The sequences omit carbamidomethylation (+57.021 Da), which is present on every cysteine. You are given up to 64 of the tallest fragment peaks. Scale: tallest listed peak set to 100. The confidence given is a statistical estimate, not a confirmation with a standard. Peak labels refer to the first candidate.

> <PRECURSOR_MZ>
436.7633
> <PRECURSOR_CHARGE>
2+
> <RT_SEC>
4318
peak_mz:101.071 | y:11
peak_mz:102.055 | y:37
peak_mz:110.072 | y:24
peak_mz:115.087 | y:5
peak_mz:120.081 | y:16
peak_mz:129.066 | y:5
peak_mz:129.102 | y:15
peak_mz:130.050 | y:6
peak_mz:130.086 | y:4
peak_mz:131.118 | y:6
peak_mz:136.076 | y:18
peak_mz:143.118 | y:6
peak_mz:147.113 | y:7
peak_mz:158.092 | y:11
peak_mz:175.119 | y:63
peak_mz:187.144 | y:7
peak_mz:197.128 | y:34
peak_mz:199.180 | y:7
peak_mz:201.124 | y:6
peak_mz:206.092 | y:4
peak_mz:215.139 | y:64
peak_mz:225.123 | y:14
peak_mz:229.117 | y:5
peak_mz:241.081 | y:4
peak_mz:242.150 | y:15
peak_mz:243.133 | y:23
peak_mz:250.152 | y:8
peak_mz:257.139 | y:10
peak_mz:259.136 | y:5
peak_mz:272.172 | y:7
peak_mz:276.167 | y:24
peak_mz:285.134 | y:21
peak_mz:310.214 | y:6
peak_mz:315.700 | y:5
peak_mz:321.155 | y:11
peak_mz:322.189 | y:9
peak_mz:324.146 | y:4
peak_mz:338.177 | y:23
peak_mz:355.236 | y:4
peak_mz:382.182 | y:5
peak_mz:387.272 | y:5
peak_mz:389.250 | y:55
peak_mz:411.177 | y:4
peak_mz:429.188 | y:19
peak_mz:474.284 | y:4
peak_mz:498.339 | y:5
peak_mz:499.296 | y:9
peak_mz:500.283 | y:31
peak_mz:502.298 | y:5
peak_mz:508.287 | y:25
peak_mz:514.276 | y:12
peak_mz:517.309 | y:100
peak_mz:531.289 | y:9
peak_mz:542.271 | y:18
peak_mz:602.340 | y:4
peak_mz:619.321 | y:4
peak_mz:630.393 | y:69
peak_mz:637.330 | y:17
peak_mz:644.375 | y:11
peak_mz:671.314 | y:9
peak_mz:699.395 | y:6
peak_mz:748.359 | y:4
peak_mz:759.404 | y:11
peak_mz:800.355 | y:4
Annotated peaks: 175.119 y1 +R | 276.167 y2 +T | 389.250 y3 +L | 517.309 y4 +Q | 630.393 y5 +I | 315.700 y5^2 | 243.133 b2 +EL | 158.092 y1-NH3 | 499.296 y4-H2O | 500.283 y4-NH3 | 250.152 y4-H2O^2 | 225.123 b2-H2O | 102.055 a1 | 215.139 a2 | 242.150 internal IQ | 355.236 internal LIQ | 101.071 imm. Q
What it could be:
#1 ELIQLTR	45%
#2 EILQLTR	45%

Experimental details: This one is from Mus musculus. Conditions of this sample: genotype: wild type; material: forebrain; extract: integral membrane fraction (carbonate-extracted); time: adult. The peptides result from digestion with trypsin.